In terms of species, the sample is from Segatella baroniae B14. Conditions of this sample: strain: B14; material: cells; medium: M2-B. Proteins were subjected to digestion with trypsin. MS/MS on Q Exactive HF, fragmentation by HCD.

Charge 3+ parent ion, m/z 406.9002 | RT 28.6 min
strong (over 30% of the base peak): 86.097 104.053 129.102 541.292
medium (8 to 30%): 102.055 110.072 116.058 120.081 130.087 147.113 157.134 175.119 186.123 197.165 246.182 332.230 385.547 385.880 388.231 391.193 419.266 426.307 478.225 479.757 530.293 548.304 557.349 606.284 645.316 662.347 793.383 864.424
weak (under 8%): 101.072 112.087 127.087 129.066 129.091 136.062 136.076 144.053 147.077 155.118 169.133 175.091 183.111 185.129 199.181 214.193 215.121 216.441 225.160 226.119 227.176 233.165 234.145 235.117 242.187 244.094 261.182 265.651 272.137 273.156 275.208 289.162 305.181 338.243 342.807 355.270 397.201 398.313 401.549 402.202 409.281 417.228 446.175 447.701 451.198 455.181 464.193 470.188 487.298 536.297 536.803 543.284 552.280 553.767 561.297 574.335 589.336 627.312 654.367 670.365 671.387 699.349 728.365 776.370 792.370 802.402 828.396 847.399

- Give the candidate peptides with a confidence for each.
  KILAMNESGKK (firm)

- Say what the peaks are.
  147.113: y1
275.208: y2
332.230: y3
419.266: y4
548.304: y5
662.347: y6
793.383: y7
397.201: y7(2+)
864.424: y8
242.187: b2
355.270: b3
426.307: b4
557.349: b5
671.387: b6
129.102: y1-18
130.087: y1-17
530.293: y5-18
265.651: y5-18(2+)
645.316: y6-17
847.399: y8-17
225.160: b2-17
338.243: b3-17
169.133: b3-18(2+)
409.281: b4-17
654.367: b6-17
214.193: a2
398.313: a4
273.156: internal-SGK
86.097: imm(L/I)
102.055: imm(E)
104.053: imm(M)